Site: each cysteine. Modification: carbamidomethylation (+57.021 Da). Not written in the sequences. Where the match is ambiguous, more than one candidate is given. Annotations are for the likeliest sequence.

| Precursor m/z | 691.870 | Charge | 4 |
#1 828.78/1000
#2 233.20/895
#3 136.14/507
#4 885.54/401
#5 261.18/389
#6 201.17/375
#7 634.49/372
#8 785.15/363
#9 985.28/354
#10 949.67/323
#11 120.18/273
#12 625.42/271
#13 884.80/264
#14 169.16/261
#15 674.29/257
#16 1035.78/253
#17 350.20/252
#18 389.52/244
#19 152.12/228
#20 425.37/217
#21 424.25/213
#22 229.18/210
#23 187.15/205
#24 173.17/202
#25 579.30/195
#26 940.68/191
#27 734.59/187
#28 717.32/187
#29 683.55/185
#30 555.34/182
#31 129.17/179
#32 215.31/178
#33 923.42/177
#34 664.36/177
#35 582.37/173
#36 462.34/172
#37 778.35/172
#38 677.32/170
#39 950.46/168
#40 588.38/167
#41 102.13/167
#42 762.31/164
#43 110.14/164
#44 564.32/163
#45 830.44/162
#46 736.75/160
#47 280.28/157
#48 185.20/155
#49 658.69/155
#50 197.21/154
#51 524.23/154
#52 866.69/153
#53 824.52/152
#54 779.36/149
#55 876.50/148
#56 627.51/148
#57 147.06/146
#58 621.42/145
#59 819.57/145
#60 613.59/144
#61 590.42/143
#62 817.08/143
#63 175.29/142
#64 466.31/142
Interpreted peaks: 110.14 (immonium H) | 120.18 (a1) | 129.17 (y1-H2O) | 136.14 (immonium Y) | 147.06 (y1) | 233.20 (a2) | 261.18 (b2) | 424.25 (b3) | 524.23 (y4) | 564.32 (b5-H2O) | 582.37 (b5) | 625.42 (y5) | 634.49 (y11^2+) | 677.32 (b6-H2O) | 734.59 (y13^2+) | 762.31 (y6 or y21^3+) | 778.35 (b7-H2O) | 785.15 (y14^2+) | 828.78 (y15^2+) | 949.67 (y17^2+) | 985.28 (y18^2+) | 1035.78 (y19^2+)
Putative peptide: M(+15.99)IYGTLTAELSTTVHALALHTYTLK 70% or M(+15.99)IYGTLTAELSTTVHALALHTYTIK 30%

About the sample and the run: The sample was prepared from Salmonella phage SPN3US. The proteins had been digested by trypsin. The mass spectrometer was Orbitrap Fusion Lumos. Fragment tolerance: 0.5 m/z.